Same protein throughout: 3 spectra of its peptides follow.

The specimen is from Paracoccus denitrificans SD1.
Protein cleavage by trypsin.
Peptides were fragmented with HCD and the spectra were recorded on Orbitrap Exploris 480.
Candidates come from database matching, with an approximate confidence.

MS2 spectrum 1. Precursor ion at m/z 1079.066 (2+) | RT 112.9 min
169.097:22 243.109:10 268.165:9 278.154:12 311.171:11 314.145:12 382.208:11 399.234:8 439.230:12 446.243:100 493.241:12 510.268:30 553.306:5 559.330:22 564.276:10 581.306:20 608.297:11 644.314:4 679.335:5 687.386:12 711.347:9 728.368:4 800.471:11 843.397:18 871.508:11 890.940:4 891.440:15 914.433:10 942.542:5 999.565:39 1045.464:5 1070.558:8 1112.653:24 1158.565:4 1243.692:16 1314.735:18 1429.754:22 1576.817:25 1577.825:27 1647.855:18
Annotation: 278.154 y2 +MK | 446.243 y4 +PA | 559.330 y5 +L | 687.386 y6 +Q | 800.471 y7 +L | 871.508 y8 +A | 942.542 y9 +A | 999.565 y10 +G | 1112.653 y11 +L | 1243.692 y12 +M | 1314.735 y13 +A | 1429.754 y14 +D | 1576.817 y15 +F | 1647.855 y16 +A | 169.097 b2 +AP | 268.165 b3 +V | 382.208 b4 +N | 510.268 b5 +Q | 581.306 b6 +A | 728.368 b7 +F | 843.397 b8 +D | 914.433 b9 +A | 1045.464 b10 +M | 1158.565 b11 +L | 493.241 b5-NH3 | 564.276 b6-NH3 | 711.347 b7-NH3 | 553.306 a6 | 1070.558 parent-NH3^2 | 243.109 int. NQ | 311.171 int. PVN | 314.145 int. NQA | 439.230 int. PVNQ | 1577.825 y15 iso1
Possible sequences:
* APVNQAFDAMLGAALQLPAMK (0.99)

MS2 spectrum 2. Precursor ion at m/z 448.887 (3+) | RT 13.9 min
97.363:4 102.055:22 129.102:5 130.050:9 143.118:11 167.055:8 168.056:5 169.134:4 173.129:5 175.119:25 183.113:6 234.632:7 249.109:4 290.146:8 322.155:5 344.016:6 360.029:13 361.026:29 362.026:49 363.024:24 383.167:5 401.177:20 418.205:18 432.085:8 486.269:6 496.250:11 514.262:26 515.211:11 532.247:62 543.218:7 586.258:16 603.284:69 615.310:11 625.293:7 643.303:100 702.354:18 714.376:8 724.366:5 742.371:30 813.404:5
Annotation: 175.119 y1 +R | 290.146 y2 +D | 418.205 y3 +Q | 532.247 y4 +N | 603.284 y5 +A | 702.354 y6 +V | 401.177 b3 +ERD | 514.262 b4 +I | 643.303 b5 +E | 322.155 b5^2 | 742.371 b6 +V | 813.404 b7 +A | 586.258 y5-NH3 | 383.167 b3-H2O | 496.250 b4-H2O | 625.293 b5-H2O | 724.366 b6-H2O | 102.055 a1 | 486.269 a4 | 615.310 a5 | 714.376 a6
Possible sequences:
* ERDIEVANQDR (0.99)

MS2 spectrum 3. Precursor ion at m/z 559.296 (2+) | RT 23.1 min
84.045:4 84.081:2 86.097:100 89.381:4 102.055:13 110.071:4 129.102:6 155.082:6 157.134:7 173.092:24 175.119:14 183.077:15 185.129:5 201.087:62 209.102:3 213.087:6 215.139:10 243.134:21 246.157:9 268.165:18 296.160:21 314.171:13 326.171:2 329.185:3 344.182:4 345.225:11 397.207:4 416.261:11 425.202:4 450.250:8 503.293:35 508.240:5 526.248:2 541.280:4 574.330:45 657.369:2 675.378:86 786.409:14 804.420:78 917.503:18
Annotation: 175.119 y1 +R | 246.157 y2 +A | 345.225 y3 +V | 416.261 y4 +A | 503.293 y5 +S | 574.330 y6 +A | 675.378 y7 +T | 804.420 y8 +E | 917.503 y9 +I | 201.087 b2 +EA | 314.171 b3 +I | 657.369 y7-H2O | 329.185 y7-H2O^2 | 786.409 y8-H2O | 450.250 y9-H2O^2 | 183.077 b2-H2O | 296.160 b3-H2O | 425.202 b4-H2O | 526.248 b5-H2O | 102.055 a1 | 173.092 a2 | 157.134 int. AI-CO | 185.129 int. AI | 215.139 int. IE-CO | 243.134 int. IE | 326.171 int. IET-H2O | 344.182 int. IET | 84.045 imm E-H2O | 86.097 imm L/I
Possible sequences:
* EAIETASAVAR (0.99)

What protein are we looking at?
Band 7 protein (Pden_4673, A1BB40).

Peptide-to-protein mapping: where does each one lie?
ERDIEVANQDR (307-317), EAIETASAVAR (347-357), APVNQAFDAMLGAALQLPAMK (492-512).

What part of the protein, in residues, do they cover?
8%, that is 43 of 560 residues.